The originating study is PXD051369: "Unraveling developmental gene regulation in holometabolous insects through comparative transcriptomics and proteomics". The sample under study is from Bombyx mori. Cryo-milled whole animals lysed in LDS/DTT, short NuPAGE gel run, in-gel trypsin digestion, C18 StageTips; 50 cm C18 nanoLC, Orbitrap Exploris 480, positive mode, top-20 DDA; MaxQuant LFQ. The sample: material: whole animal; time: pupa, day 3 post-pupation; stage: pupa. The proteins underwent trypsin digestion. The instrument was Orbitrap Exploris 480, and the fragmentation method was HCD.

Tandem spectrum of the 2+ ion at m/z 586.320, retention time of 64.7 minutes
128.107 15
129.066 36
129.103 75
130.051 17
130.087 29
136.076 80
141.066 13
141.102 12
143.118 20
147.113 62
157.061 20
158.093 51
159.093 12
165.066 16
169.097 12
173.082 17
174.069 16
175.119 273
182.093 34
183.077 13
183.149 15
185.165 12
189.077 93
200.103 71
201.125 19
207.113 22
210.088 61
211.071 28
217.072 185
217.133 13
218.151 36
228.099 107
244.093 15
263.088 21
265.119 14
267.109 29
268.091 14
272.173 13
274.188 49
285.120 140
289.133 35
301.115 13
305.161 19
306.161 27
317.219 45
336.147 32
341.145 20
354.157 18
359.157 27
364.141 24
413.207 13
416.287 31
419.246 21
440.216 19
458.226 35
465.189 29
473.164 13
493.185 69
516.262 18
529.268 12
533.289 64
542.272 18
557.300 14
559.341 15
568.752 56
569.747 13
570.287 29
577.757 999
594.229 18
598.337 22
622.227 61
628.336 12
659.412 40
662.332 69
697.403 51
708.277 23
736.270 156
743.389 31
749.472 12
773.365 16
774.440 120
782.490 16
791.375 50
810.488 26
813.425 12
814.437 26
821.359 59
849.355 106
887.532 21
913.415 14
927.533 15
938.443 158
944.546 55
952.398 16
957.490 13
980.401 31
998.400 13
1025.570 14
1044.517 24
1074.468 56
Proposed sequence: [Acetyl]-NAGIDGSVVVAK
Assignment confidence: high, 85%
Next best: -
Modified residues: acetylation on the N-terminus
Formula: C50H86N14O18
Explained intensity: 22%
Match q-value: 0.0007
Protein match: Heat shock protein 60 (101741707, A0A8R2AFV9)
Protein positions: 480-491
Measured neutral mass: 1170.625 Da
Annotated peaks:
ion	m/z
y1	147.11
y2	218.15
y3	317.22
y4	416.29
y7	659.41
y8	774.44
y9	887.53
y10	944.55
b1	157.06
b2	228.10
b3	285.12
y1-H2O	129.10
y1-NH3	130.09
y2-NH3	201.13
b2-H2O	210.09
b2-NH3	211.07
b3-H2O	267.11
b3-NH3	268.09
a1	129.07
a2	200.10
int(DGSV)	359.16